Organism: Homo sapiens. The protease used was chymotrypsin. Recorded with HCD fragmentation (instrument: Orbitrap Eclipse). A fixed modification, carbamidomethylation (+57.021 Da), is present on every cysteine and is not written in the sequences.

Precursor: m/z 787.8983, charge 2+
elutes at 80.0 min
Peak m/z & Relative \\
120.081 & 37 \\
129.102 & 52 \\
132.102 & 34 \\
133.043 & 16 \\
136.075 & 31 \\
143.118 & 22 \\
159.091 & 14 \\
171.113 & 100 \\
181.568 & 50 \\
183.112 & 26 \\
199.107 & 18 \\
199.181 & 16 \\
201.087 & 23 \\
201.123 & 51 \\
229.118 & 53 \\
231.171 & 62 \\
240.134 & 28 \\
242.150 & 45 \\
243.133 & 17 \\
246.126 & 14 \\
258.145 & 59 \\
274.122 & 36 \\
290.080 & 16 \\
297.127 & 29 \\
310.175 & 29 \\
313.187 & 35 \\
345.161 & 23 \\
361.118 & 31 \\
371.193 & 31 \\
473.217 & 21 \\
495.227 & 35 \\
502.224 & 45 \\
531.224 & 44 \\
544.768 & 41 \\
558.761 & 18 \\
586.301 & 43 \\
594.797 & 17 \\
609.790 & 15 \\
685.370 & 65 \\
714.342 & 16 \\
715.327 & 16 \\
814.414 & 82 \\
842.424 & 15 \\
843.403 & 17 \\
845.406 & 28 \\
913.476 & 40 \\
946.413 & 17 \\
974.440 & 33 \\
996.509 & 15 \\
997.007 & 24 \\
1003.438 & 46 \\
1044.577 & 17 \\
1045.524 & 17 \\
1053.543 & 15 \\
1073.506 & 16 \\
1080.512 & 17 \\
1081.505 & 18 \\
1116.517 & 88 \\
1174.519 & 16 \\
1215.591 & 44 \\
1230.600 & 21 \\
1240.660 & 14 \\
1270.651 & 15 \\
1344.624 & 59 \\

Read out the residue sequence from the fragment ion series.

The 2+ precursor at m/z 787.8983 corresponds to a neutral mass of 1573.782 Da.

Reading from the C-terminal end, the y series starts at water plus a proton (19.018):
y1 132.102: +113.084 = L/I
y2 231.171: +99.069 = V
y? 1044.577: +813.406 = a gap, not read here
What is left from the last y ion to MH+: 530.21 = a gap, not read here

b ladder, starting at 1.007 for a proton, read from the N-terminus:
b2 171.113: +170.106 = a gap (could be A + V, or G + L/I, in either order)
b3 242.150: +71.037 = A
b4 371.193: +129.043 = E
b5 531.224: +160.031 = C(+57.02)
b? 843.403: +312.179 = a gap, not read here
b? 1003.438: +160.035 = C(+57.02)
b? 1116.517: +113.079 = L/I
b? 1215.591: +99.074 = V
b? 1344.624: +129.033 = E
End of the b ladder to MH+ - H2O: 212.15 = a gap (could be L/I + V, in either order)

Together the steps give [gap 170.106]AEC[gap 312.179]CLVEVL, with each open stretch written as its mass. Each L may be isoleucine.

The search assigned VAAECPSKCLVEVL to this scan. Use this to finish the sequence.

VA accounts for the 170.106 gap (calc. 170.106).
PSK accounts for the 312.179 gap (calc. 312.180).
Calculated mass 1573.784 Da; observed 1573.782 Da.

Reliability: very high
Matched peaks: [(132.102, "y1"), (133.043, "C(cam) immonium"), (143.118, "a2"), (171.113, "b2"), (231.171, "y2"), (242.150, "b3"), (313.187, "internal PSK"), (361.118, "internal AEC"), (371.193, "b4"), (473.217, "internal CPSK"), (502.224, "b9++"), (531.224, "b5"), (558.761, "b10++"), (586.301, "internal PSKCL"), (685.370, "internal PSKCLV"), (843.403, "b8"), (1003.438, "b9"), (1044.577, "y9"), (1116.517, "b10"), (1215.591, "b11"), (1344.624, "b12")]